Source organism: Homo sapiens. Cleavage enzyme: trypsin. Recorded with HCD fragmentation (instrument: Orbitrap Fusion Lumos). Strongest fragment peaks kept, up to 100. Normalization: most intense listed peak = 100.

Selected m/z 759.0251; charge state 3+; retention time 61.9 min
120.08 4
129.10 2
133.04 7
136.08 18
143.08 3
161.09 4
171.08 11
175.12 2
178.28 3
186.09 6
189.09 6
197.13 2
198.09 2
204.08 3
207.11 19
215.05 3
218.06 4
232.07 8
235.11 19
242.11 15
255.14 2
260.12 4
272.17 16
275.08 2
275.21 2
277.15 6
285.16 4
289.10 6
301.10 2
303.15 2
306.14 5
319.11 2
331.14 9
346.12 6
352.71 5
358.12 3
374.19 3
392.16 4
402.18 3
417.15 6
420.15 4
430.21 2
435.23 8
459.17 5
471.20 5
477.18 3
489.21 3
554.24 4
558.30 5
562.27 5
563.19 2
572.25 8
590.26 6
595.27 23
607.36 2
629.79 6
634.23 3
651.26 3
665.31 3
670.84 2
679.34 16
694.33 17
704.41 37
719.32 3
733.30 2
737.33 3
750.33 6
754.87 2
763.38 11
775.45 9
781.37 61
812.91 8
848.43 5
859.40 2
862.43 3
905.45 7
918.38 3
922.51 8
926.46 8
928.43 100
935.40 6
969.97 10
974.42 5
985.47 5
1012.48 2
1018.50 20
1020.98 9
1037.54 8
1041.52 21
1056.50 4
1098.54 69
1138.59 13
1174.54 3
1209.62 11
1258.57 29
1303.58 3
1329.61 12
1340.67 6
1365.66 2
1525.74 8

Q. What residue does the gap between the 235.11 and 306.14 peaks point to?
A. Subtraction gives 71.03, which matches the residue mass of alanine (A) (71.04).

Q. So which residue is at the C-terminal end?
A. Lysine, symbol K.

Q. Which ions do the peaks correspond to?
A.
275.21  y2 +KK
607.36  y5 +GFQ
704.41  y6 +P
352.71  y6^2
775.45  y7 +A
922.51  y8 +F
1037.54  y9 +D
1138.59  y10 +T
1209.62  y11 +A
1340.67  y12 +M
670.84  y12^2
1525.74  y14 +GQ
763.38  y14^2
812.91  y15^2 +V
848.43  y16^2 +A
905.45  y17^2 +N
985.47  y18^2 +C[+57.0215]
1020.98  y19^2 +A
1056.50  y20^2 +A
235.11  b2 +YA
306.14  b3 +A
651.26  b6 +C[+57.0215]NA
750.33  b7 +V
935.40  b9 +GQ
129.10  y1-H2O
754.87  y14-NH3^2
1012.48  y19-NH3^2
563.19  b5-NH3
634.23  b6-NH3
733.30  b7-NH3
918.38  b9-NH3
207.11  a2
285.16  internal NAV
331.14  internal QMA
346.12  internal AC[+57.0215]N
417.15  internal AAC[+57.0215]N
430.21  internal PGFQ
558.30  internal PGFQK
120.08  imm. F
133.04  imm. C(cam)
136.08  imm. Y

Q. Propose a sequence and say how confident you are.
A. YAAC[+57.0215]NAVGQMATDFAPGFQKK (secure, 99%)

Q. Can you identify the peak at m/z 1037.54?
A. m/z 1037.54: y9, the last 9 residues (DFAPGFQKK), charge 1+.

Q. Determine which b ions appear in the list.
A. b2, b3, b6, b7 and b9.

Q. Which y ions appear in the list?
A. y2, y5, y6, y7, y8, y9, y10, y11, y12, y14, y15, y16, y17, y18, y19 and y20.